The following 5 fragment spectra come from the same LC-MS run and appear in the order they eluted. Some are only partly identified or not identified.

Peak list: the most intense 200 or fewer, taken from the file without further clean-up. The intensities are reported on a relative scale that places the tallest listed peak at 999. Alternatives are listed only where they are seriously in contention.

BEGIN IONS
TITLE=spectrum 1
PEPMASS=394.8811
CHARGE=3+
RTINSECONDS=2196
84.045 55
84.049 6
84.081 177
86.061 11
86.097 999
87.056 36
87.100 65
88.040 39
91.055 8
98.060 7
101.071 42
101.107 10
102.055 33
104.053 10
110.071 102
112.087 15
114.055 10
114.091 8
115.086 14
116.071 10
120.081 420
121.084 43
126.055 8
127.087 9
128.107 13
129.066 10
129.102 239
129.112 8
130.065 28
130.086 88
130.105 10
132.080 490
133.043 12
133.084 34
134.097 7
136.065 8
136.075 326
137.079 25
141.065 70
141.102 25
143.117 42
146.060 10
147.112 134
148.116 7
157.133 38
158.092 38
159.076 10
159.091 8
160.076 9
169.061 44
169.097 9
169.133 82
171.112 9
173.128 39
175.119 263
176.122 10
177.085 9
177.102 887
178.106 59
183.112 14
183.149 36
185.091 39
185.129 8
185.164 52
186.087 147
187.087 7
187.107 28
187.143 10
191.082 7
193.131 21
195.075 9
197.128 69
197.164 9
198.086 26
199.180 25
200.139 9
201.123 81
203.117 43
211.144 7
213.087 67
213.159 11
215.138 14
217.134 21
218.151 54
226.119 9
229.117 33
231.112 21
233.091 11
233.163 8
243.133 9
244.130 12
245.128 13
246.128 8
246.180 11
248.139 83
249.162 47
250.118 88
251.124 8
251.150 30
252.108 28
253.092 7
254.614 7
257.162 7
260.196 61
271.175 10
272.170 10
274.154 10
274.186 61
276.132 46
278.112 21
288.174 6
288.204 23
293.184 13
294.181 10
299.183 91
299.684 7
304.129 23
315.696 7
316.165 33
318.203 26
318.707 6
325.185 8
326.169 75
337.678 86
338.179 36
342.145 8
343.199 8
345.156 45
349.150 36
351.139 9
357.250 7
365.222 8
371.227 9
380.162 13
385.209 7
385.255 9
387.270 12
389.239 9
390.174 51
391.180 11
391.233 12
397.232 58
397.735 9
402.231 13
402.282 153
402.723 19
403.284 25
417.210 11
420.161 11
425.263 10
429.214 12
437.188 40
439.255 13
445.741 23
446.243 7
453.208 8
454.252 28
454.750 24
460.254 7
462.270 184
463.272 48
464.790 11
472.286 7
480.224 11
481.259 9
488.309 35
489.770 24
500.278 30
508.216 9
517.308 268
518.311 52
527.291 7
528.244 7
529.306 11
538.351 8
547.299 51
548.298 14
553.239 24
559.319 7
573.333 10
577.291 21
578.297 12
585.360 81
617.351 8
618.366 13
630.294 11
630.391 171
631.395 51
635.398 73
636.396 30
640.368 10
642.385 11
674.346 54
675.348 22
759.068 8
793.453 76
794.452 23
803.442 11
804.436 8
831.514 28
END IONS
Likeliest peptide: [Carbamidomethyl]-FANYIDKVR
Match confidence: 0.85
Alternative assignments: none found
What each peak is: 84.081: K-NH3 immonium, 86.097: L/I immonium, 87.056: N immonium, 87.100: L/I immonium isotope, 88.040: D immonium, 101.107: K immonium, 112.087: R-NH3 immonium, 120.081: F immonium, 121.084: F immonium isotope, 129.112: R immonium, 136.075: Y immonium, 137.079: Y immonium isotope, 158.092: y1-NH3, 175.119: y1, 176.122: y1 isotope, 177.102: a1, 178.106: a1 isotope, 186.087: internal AN, 193.131: y3-NH3(2+), 201.123: internal ID-CO, 229.117: internal ID, 244.130: internal DK, 248.139: a2, 250.118: internal NY-CO, 251.124: internal NY-CO isotope, 257.162: y2-NH3, 274.186: y2, 276.132: b2, 278.112: internal NY, 315.696: y5(2+), 343.199: internal DKV, 349.150: internal ANY, 385.255: y3-NH3, 390.174: b3, 391.180: b3 isotope, 397.232: y6(2+), 397.735: y6(2+) isotope, 402.282: y3, 403.284: y3 isotope, 445.741: y7-NH3(2+), 446.243: y7-NH3(2+) isotope, 454.252: y7(2+), 454.750: y7(2+) isotope, 481.259: y8-NH3(2+), 489.770: y8(2+), 500.278: y4-NH3, 517.308: y4, 518.311: y4 isotope, 553.239: b4, 630.391: y5, 631.395: y5 isotope, 793.453: y6, 794.452: y6 isotope

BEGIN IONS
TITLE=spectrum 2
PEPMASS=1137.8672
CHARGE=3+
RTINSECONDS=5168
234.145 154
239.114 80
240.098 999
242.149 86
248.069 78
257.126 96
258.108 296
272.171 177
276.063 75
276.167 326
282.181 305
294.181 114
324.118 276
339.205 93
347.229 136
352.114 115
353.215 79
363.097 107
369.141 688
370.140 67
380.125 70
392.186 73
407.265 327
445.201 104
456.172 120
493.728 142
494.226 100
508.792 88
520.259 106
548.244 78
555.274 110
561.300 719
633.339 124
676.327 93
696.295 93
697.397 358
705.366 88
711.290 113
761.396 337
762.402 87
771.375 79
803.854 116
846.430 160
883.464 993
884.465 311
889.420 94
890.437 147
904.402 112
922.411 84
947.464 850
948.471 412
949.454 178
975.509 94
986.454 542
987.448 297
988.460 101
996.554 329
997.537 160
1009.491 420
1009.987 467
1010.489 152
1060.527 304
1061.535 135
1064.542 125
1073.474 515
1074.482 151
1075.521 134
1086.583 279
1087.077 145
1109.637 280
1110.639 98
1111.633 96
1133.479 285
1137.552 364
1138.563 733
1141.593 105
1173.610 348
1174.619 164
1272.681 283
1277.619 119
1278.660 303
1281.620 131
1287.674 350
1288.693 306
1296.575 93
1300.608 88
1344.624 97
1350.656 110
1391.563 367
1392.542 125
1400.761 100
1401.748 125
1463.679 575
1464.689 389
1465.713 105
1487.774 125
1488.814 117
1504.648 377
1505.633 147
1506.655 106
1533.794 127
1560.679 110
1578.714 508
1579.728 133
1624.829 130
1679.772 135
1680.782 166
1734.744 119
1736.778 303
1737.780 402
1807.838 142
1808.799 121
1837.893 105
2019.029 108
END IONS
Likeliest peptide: Q[Deamidated]PTTHPEETEEELTEQQEVLLGEGALTM[Oxidation]PR via the M+2 peak
Match confidence: 0.70
Alternative assignments: QPTTHPEETEEELTEQ[Deamidated]QEVLLGEGALTM[Oxidation]PR via the M+2 peak (confidence 0.05); QPTTHPEETEEELTEQQ[Deamidated]EVLLGEGALTM[Oxidation]PR via the M+2 peak (confidence 0.05); QPTTHPEETEEELTEQQEVLLGEGALTM[Oxidation]PR via the M+3 peak (confidence 0.05)
Either deamidation, or the instrument picked a heavier isotope.
What each peak is, assuming the first: 240.098: internal EGA-H2O, 242.149: internal GAL, 258.108: internal EGA, 272.171: y2, 520.259: y4, 548.244: b5-H2O, 633.339: y5, 696.295: b12-H2O(2+), 697.397: y7-CH4SO, 761.396: y7, 762.402: y7 isotope, 803.854: b14-NH3(2+), 883.464: y9-CH4SO, 884.465: y9-CH4SO isotope, 890.437: y8, 947.464: y9, 948.471: y9 isotope, 1060.527: y10, 1061.535: y10 isotope, 1133.479: b10-H2O, 1173.610: y11, 1174.619: y11 isotope, 1272.681: y12, 1300.608: y23-H2O(2+), 1344.624: b24-H2O(2+), 1391.563: b12-H2O, 1392.542: b12-NH3, 1401.748: y13, 1504.648: b13-H2O, 1505.633: b13-NH3, 1560.679: b28-H2O(2+), 1734.744: b15-H2O

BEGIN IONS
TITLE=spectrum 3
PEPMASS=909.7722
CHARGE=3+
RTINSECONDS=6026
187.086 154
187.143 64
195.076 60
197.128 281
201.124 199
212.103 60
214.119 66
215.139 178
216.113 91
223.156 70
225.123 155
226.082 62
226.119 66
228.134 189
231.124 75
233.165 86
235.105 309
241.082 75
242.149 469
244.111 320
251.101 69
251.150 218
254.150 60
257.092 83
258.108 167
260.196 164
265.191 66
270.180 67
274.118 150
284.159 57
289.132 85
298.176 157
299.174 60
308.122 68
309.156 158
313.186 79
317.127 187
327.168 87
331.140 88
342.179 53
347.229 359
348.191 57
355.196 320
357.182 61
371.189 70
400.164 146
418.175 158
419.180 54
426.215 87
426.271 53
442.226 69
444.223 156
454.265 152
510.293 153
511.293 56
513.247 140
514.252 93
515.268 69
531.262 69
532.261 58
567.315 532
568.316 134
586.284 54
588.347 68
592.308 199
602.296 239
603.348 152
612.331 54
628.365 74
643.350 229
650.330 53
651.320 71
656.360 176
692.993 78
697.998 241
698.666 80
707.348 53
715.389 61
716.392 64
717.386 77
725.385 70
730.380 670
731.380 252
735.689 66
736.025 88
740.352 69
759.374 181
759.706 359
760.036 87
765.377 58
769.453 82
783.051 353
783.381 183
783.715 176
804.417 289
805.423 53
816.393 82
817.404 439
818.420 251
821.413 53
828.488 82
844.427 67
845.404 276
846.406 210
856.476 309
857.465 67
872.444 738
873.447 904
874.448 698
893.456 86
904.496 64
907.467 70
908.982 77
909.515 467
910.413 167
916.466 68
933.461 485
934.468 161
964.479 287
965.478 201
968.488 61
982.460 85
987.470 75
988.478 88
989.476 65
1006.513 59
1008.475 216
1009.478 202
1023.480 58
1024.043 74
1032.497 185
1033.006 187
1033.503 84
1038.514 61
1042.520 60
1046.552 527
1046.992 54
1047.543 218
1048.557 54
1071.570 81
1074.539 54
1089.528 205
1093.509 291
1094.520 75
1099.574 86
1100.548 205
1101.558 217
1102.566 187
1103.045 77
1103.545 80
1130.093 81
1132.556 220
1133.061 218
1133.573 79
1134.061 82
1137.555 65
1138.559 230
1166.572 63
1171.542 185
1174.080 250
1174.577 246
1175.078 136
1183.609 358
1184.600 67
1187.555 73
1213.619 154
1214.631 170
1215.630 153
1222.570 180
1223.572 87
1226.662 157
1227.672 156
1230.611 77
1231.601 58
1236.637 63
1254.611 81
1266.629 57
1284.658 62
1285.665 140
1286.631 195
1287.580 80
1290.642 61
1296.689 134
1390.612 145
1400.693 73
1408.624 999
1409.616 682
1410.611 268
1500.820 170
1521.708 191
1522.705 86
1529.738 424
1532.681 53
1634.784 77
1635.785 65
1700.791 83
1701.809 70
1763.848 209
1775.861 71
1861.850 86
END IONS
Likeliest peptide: no peptide assigned

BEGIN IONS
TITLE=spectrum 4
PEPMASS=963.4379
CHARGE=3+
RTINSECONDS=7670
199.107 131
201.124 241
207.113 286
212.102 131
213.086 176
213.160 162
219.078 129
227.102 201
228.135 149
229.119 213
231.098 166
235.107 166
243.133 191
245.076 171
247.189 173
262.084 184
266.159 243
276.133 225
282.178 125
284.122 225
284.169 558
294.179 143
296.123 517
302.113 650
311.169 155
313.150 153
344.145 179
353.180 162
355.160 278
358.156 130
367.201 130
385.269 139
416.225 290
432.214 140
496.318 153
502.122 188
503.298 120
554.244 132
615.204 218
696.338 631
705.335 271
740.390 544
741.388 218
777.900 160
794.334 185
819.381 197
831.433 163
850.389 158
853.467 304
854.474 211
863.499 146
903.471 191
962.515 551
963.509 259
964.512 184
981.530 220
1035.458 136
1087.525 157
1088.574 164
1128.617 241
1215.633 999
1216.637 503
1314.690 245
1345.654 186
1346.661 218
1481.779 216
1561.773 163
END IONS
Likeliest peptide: ETTC[Carbamidomethyl]TDLDGFWDMVSFQIEDVIHK via the M+2 peak
Match confidence: 0.90
Alternative assignments: none found
What each peak is: 213.086: b2-H2O, 231.098: b2, 266.159: y2-H2O, 284.169: y2, 344.145: internal DLD, 358.156: internal IED, 496.318: y4, 740.390: y6, 741.388: y6 isotope, 853.467: y7, 854.474: y7 isotope, 981.530: y8, 1128.617: y9, 1215.633: y10, 1216.637: y10 isotope, 1314.690: y11

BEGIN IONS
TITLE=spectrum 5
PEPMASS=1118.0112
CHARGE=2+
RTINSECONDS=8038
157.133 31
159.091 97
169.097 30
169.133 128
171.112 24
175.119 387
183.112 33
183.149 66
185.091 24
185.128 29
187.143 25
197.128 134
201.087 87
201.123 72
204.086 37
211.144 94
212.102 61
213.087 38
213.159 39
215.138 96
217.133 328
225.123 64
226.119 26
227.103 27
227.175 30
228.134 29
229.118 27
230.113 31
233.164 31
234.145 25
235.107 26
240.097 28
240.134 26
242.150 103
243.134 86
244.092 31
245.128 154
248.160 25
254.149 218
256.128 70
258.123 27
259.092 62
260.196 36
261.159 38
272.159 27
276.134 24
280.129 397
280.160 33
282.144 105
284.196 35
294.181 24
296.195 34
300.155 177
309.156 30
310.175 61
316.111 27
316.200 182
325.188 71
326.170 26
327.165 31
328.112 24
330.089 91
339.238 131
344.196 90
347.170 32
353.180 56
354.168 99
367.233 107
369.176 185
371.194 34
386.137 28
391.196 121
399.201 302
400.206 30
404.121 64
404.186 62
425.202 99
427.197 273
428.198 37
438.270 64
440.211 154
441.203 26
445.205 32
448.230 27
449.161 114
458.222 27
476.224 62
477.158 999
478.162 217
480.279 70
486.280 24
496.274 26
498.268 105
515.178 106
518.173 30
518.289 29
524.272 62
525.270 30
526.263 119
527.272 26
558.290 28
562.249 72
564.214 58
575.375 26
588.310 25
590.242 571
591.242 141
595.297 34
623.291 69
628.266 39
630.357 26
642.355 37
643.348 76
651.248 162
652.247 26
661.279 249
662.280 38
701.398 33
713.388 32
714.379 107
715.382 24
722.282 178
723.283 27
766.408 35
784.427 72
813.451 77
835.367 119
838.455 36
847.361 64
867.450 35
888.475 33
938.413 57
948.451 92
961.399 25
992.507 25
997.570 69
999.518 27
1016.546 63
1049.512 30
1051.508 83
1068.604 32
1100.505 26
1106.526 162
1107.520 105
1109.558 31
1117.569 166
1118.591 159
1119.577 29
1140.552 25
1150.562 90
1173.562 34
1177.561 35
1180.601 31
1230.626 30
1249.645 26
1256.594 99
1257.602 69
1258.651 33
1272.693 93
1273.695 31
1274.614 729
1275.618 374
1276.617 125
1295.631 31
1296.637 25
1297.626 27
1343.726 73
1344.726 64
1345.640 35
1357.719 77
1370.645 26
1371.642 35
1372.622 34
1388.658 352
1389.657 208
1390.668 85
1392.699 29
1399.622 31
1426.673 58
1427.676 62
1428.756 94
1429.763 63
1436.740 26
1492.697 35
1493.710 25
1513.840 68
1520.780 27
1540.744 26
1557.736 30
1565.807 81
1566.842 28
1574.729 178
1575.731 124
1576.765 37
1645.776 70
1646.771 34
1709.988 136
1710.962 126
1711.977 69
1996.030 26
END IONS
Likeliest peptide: C[Pyro-carbamidomethyl]WFLAWNPAGTLLASC[Carbamidomethyl]GGDR
Match confidence: 0.75
Alternative assignments: none found
What each peak is: 159.091: W immonium, 175.119: y1, 212.102: internal AGT-H2O, 226.119: internal PAG, 230.113: internal AGT, 254.149: internal GTL-H2O, 272.159: internal GTL, 327.165: internal PAGT, 330.089: b2, 347.170: y3, 404.186: y4, 449.161: a3, 477.158: b3, 478.162: b3 isotope, 562.249: a4, 564.214: y5, 590.242: b4, 591.242: b4 isotope, 651.248: y6, 652.247: y6 isotope, 661.279: b5, 662.280: b5 isotope, 722.282: y7, 723.283: y7 isotope, 835.367: y8, 847.361: b6, 948.451: y9, 961.399: b7, 1049.512: y10, 1106.526: y11, 1107.520: y11 isotope, 1177.561: y12, 1256.594: y13-H2O, 1257.602: y13-H2O isotope, 1274.614: y13, 1275.618: y13 isotope, 1276.617: y13 2nd isotope, 1370.645: y14-H2O, 1371.642: y14-NH3, 1388.658: y14, 1389.657: y14 isotope, 1390.668: y14 2nd isotope, 1574.729: y15, 1575.731: y15 isotope, 1645.776: y16, 1646.771: y16 isotope

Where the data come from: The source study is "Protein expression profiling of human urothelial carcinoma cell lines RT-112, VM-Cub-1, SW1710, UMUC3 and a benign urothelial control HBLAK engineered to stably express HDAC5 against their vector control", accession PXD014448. Sample: Homo sapiens. The study examines how stable lentiviral overexpression of HDAC5 changes the proteome of four urothelial carcinoma cell lines (RT112, VM-Cub-1, SW1710, UM-UC-3), each compared with its vector-only control. A benign immortalized urothelial cell line (HBLAK) with vector only was included as a non-cancerous reference. Conditions of this sample: strain: VM-CUB-1; material: cultured cells; genotype: HDAC5 overexpression (lentiviral); health: urothelial carcinoma; medium: DMEM GlutaMAX with 10% fetal calf serum. The proteins were cleaved with trypsin. Setup: Q Exactive, HCD.